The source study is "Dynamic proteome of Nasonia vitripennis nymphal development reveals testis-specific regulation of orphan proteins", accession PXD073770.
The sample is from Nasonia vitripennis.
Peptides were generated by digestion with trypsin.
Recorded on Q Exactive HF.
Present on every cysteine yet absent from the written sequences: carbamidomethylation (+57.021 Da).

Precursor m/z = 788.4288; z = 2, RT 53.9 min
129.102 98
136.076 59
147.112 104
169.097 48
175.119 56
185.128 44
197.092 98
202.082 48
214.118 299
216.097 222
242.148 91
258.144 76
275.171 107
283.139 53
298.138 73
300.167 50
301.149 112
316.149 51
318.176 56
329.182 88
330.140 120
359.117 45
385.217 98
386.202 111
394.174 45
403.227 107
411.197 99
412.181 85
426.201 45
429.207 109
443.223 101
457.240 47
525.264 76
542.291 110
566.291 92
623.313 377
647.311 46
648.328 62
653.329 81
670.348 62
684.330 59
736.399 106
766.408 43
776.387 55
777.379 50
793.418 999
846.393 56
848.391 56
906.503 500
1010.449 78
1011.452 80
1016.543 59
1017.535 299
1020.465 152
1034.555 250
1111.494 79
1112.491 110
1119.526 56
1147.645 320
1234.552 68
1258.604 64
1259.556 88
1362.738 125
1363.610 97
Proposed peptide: VNSQLQIGLGYQQK
Certainty: 99%
Close rivals: none found
Molecular formula: C69H114N20O22; Mass error: +0.9 ppm; Source protein: Voltage-dependent anion-selective channel protein 3 (100120516, A0A7M7GKF6); Observed mass: 1574.843 Da
Interpreted peaks: 129.102 y1-H2O+ | 136.076 imm(Y) | 147.112 y1+ | 197.092 b2-NH3+ | 202.082 int(NS) | 214.118 b2+ | 216.097 int(SQ) | 242.148 int(QL) | 258.144 y2-NH3+ | 275.171 y2+ | 283.139 b3-H2O+ | 301.149 b3+ | 329.182 int(SQL) | 330.140 int(NSQ) | 385.217 y3-H2O+ | 386.202 y3-NH3+ | 403.227 y3+ | 411.197 b4-H2O+ | 412.181 b4-NH3+ | 429.207 b4+ | 443.223 int(NSQL) | 457.240 int(SQLQ) | 525.264 b5-NH3+ | 542.291 b5+ | 566.291 y4+ | 623.313 y5+ | 653.329 b6-NH3+ | 670.348 b6+ | 736.399 y6+ | 766.408 b7-NH3+ | 776.387 y7-NH3+ | 793.418 y7+ | 906.503 y8+ | 1017.535 y9-NH3+ | 1034.555 y9+ | 1147.645 y10+ | 1362.738 y12+